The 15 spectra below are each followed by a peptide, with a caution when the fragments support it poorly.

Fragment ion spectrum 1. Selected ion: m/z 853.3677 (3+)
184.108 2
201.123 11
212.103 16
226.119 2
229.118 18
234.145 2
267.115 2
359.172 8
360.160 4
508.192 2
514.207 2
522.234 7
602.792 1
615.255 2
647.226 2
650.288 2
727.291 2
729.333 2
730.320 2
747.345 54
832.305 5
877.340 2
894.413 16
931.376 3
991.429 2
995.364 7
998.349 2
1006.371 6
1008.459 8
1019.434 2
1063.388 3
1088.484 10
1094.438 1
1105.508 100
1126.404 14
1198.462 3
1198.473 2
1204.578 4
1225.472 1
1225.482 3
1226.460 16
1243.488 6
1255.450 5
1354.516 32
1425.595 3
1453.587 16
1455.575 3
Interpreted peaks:
  234.145 y2 +SK
  229.118 b2 +VE
  360.160 b6++
  931.376 b8 +DP
  1019.434 b18++
  201.123 a2
Peptide call: VESSRC[+57.0215]DPMNTQGMQQSTTADSK (55%)

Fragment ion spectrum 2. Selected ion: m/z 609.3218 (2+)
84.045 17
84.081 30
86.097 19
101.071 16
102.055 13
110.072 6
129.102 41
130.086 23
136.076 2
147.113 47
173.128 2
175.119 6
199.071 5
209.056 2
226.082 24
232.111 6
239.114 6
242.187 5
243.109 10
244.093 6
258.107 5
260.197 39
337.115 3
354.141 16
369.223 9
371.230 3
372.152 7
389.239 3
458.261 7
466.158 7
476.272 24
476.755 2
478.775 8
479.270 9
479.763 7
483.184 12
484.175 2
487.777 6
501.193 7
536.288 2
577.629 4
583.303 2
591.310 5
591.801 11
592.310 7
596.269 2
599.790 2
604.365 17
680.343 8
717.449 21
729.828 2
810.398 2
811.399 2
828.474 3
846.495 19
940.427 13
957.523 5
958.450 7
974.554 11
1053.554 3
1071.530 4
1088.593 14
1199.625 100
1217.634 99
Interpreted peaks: nothing assigned
Peptide call: none found

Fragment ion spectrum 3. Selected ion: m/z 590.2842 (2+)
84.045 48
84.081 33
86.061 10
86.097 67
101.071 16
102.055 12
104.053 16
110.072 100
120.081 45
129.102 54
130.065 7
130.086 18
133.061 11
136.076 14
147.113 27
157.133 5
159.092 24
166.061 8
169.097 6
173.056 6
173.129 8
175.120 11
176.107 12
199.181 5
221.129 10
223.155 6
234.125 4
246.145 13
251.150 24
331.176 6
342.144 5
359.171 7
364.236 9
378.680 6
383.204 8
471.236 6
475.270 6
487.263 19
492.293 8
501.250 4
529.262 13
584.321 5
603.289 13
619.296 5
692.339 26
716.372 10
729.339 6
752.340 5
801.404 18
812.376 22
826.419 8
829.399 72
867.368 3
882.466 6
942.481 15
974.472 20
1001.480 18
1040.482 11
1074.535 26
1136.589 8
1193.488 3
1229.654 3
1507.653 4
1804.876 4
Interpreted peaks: nothing assigned
Peptide call: no confident match

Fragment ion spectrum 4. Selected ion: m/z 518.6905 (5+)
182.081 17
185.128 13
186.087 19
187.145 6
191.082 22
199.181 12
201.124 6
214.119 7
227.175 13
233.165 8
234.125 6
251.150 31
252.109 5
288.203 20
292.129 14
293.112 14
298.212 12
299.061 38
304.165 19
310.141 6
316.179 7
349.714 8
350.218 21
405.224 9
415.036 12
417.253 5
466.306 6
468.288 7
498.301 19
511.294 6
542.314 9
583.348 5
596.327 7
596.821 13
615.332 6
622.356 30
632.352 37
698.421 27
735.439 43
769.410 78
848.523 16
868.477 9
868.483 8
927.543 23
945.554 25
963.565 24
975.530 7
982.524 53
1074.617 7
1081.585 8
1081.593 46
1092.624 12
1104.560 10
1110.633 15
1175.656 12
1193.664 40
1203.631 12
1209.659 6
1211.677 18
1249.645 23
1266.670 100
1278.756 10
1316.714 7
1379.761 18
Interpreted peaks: nothing assigned
Peptide call: unknown

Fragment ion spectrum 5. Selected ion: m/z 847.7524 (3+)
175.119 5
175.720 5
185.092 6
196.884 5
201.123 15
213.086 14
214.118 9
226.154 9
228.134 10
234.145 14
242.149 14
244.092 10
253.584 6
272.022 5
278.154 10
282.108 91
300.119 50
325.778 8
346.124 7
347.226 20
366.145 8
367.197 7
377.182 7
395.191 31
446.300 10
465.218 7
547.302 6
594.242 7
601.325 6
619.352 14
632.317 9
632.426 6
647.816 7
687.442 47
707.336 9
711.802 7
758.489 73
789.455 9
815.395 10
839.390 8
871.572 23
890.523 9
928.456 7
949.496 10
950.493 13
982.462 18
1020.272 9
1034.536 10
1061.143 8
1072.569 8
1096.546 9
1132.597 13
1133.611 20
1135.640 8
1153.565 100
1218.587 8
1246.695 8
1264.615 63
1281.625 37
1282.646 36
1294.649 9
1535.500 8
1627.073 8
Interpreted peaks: nothing assigned
Peptide call: no reliable match

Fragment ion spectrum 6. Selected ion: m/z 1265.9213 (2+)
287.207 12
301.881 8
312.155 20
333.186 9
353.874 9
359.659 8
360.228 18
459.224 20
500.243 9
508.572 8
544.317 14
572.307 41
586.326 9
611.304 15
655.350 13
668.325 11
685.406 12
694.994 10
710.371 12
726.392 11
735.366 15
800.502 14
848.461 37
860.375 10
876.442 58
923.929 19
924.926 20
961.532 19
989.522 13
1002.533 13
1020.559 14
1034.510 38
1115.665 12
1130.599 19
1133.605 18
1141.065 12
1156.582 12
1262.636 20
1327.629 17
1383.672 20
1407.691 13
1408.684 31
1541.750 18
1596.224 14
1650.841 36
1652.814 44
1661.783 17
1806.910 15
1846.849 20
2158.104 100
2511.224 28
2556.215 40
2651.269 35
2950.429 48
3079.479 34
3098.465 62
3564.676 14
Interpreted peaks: nothing assigned
Peptide call: no confident match

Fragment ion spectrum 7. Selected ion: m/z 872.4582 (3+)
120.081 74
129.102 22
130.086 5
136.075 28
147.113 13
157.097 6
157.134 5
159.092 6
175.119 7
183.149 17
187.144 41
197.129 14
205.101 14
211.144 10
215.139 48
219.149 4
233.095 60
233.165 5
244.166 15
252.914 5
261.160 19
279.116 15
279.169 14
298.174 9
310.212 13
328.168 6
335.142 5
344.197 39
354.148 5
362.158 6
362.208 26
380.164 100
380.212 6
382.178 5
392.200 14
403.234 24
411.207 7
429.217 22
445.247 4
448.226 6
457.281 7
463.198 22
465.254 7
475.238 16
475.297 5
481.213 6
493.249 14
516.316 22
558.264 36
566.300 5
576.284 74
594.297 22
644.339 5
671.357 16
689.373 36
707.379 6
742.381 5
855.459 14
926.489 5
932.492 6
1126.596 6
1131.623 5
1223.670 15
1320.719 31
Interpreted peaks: nothing assigned
Peptide call: no reliable match

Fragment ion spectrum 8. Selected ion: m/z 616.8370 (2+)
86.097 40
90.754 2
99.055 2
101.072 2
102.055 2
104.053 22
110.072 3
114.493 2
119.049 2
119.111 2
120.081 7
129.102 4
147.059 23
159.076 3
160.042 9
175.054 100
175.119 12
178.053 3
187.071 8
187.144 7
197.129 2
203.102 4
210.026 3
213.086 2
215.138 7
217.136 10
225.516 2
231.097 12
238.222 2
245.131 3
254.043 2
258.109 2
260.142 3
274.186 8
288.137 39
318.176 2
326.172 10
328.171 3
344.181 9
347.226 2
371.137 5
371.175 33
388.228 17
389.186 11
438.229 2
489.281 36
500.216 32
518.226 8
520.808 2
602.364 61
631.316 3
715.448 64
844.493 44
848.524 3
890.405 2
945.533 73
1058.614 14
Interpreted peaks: nothing assigned
Peptide call: unidentified

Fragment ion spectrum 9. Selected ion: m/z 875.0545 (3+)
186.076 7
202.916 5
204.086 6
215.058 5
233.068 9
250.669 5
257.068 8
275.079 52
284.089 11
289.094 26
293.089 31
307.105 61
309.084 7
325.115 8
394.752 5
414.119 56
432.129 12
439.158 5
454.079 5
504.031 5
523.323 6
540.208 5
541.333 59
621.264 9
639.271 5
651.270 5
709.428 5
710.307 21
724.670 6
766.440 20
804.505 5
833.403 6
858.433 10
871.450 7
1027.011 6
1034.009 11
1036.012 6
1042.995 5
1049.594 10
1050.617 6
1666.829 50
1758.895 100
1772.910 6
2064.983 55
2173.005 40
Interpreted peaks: nothing assigned
Peptide call: no confident match

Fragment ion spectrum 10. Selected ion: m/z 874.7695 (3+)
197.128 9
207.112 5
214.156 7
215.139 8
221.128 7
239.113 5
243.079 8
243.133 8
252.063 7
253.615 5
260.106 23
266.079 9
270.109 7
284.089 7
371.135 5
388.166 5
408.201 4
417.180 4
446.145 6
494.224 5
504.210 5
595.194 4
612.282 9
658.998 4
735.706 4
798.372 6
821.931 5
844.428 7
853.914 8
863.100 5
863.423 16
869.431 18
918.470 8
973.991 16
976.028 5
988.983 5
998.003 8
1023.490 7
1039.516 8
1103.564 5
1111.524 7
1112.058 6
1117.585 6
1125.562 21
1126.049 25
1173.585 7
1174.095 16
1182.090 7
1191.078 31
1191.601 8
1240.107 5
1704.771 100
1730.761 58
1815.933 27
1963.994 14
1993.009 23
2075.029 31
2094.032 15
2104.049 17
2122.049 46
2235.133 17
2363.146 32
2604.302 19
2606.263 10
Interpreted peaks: nothing assigned
Peptide call: no peptide assigned

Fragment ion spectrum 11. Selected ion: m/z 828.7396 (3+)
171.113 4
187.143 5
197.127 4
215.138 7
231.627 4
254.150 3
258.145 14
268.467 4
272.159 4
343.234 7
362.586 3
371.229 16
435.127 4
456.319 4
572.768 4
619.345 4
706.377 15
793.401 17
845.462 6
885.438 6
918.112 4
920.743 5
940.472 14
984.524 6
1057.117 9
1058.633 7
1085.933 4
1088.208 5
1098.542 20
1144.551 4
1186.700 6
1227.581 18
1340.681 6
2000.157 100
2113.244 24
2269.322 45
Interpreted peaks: nothing assigned
Peptide call: no confident match

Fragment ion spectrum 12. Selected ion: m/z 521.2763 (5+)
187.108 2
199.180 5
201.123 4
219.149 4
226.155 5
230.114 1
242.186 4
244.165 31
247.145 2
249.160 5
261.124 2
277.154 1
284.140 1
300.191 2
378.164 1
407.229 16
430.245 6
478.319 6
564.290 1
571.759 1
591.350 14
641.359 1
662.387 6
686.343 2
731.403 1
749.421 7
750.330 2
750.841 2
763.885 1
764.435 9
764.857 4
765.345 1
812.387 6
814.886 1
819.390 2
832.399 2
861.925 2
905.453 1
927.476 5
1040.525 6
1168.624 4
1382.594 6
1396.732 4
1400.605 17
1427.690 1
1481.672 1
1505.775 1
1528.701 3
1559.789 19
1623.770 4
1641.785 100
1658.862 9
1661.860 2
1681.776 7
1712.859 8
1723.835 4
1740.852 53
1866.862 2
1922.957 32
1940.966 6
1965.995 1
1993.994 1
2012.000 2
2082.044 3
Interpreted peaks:
  244.165 y2 +PK
  407.229 y3 +Y
  591.350 y5 +AL
  662.387 y6 +A
  749.421 y7 +S
  242.186 b2 +LK
  819.390 b7
  1427.690 b12
  763.885 b13++ +V
  1641.785 b14 +D
  1740.852 b15 +V
  927.476 b16++ +L
  1940.966 b17 +S
  2012.000 b18 +A
  226.155 y2-H2O
  731.403 y7-H2O
  1623.770 b14-H2O
  812.387 b14-H2O++
  1723.835 b15-NH3
  861.925 b15-H2O++
  1922.957 b17-H2O
  1993.994 b18-H2O
  1712.859 a15
  201.123 internal SI
  230.114 internal SAA
  249.160 internal LY-CO
  261.124 internal YP
  277.154 internal LY
  300.191 internal VLS
Peptide call: LKEEFGDHSIRDVDVLSAALYPK (99%)
Mods: none

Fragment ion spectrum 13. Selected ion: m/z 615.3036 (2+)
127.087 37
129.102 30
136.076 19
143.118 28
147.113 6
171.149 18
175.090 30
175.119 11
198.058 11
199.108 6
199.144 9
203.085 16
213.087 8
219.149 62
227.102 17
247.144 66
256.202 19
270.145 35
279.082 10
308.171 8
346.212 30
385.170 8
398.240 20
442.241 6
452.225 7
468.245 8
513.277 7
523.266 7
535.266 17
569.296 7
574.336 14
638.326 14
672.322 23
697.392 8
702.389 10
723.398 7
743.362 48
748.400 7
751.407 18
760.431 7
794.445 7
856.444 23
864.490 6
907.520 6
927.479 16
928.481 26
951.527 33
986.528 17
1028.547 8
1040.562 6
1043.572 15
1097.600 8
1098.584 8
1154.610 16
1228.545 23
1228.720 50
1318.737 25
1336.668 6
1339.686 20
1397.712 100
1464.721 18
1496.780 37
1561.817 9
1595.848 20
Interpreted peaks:
  175.119 y1 +R
  638.326 y5
  751.407 y6 +L
  864.490 y7 +L
  951.527 y8 +S
  279.082 b2 +M[+15.9949]M
  136.076 imm. Y
Peptide call: M[+15.9949]MSLLSYVNR (55%); else MM[+15.9949]SLLSYVNR (35%)
The site of the modification is ambiguous.

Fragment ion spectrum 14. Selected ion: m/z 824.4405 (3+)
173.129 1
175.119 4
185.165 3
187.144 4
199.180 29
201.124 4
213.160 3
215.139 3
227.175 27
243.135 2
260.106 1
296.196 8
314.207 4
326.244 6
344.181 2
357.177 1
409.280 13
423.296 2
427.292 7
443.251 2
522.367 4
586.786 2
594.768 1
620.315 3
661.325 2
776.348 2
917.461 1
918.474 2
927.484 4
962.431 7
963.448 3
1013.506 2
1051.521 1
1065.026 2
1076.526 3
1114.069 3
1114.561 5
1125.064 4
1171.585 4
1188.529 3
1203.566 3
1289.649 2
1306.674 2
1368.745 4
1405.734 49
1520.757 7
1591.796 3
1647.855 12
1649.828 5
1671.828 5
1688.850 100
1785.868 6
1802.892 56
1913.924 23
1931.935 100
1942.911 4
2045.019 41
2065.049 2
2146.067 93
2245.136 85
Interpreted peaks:
  175.119 y1 +R
  620.315 y5
  1306.674 y11
  1405.734 y12 +V
  1520.757 y13 +D
  1591.796 y14 +A
  1688.850 y15 +P
  1802.892 y16 +N
  1931.935 y17 +E
  2045.019 y18 +I
  2146.067 y19 +T
  2245.136 y20 +V
  227.175 b2 +II
  326.244 b3 +V
  427.292 b4 +T
  917.461 y8-NH3
  1289.649 y11-NH3
  1671.828 y15-NH3
  1785.868 y16-NH3
  1913.924 y17-H2O
  1065.026 y19-NH3++
  1114.069 y20-H2O++
  1114.561 y20-NH3++
  409.280 b4-H2O
  522.367 b5-H2O
  199.180 a2
  173.129 internal VT-CO
  185.165 internal IV-CO
  187.144 internal TI-CO
  201.124 internal VT
  213.160 internal IV
  215.139 internal TI
  243.135 internal IE
  260.106 internal VC[+57.0215]
  296.196 internal IVT-H2O
  314.207 internal IVT
  344.181 internal TIE
  357.177 internal IEN
  443.251 internal VTIE
Peptide call: IIVTIENPADVC[+57.0215]VISARPYGQR (99%)
Mods: carbamidomethylation on C12

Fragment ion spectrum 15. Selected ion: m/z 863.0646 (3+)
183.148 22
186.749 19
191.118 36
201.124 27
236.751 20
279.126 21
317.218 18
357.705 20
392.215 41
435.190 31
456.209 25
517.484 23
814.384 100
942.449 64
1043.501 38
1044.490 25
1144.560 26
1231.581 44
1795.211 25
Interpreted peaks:
  392.215 y4
  814.384 y8
  942.449 y9 +Q
  1043.501 y10 +T
  1144.560 y11 +T
  1231.581 y12 +S
  191.118 a2
  201.124 internal SI
Peptide call: AFSASASSSISSSWSTTQSSTFSASK (60%)

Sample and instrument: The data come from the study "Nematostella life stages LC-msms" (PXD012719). Species: Nematostella vectensis. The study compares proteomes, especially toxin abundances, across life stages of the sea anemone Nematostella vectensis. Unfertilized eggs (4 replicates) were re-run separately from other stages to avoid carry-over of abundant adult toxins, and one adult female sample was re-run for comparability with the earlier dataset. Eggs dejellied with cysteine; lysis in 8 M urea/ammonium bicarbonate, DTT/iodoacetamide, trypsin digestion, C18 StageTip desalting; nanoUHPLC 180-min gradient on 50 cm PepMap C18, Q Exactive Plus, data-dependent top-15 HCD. Proteolytic enzyme: trypsin. Fragment peaks have been charge-reduced to 1+ wherever their charge could be determined.